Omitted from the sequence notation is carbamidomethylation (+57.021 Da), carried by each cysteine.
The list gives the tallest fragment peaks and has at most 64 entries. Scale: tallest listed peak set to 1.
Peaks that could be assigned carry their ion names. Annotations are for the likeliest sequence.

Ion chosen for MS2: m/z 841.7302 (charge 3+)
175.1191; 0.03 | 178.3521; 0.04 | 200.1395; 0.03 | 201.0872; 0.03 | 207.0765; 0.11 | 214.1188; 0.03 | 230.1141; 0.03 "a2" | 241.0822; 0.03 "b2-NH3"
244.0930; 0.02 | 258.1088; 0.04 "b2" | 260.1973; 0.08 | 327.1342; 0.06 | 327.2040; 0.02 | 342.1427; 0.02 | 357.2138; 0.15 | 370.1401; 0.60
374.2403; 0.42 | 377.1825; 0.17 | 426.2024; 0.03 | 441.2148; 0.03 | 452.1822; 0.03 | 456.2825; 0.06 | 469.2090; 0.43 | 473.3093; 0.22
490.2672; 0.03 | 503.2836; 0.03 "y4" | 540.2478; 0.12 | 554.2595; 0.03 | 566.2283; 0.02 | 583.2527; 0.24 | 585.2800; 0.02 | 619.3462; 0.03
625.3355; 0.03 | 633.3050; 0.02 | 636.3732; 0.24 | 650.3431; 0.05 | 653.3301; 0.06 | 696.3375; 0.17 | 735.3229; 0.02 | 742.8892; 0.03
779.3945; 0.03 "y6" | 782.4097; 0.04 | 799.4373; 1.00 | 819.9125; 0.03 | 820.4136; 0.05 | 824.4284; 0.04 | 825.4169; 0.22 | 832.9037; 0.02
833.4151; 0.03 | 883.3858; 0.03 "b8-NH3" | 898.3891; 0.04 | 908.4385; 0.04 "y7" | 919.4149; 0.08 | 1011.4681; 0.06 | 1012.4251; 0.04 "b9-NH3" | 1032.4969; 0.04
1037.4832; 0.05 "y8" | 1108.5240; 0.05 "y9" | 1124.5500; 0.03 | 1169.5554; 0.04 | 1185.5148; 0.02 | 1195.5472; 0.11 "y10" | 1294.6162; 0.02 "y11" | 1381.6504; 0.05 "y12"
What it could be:
#1 QEAEEKANEISVSAEEEFNIEK, highly likely, 90%
Mods: none | Molecular formula: C106H167N27O44 | Explained intensity: 9% | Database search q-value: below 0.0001 | Measured neutral mass: 2522.169 Da | Order not shown by the fragments: Q1-E2, A3-I10, E17-F18, N19-K22

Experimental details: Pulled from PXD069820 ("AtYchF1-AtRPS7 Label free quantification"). Species of origin: Arabidopsis thaliana. Total protein from 11-day-old whole seedlings, chloroform-methanol precipitation, urea lysis, DTT/iodoacetamide, overnight tryptic digestion, C18 desalting; label-free LC-MS/MS on an Orbitrap Fusion Lumos. Enzyme: trypsin. MS/MS on Orbitrap Fusion Lumos, fragmentation by HCD.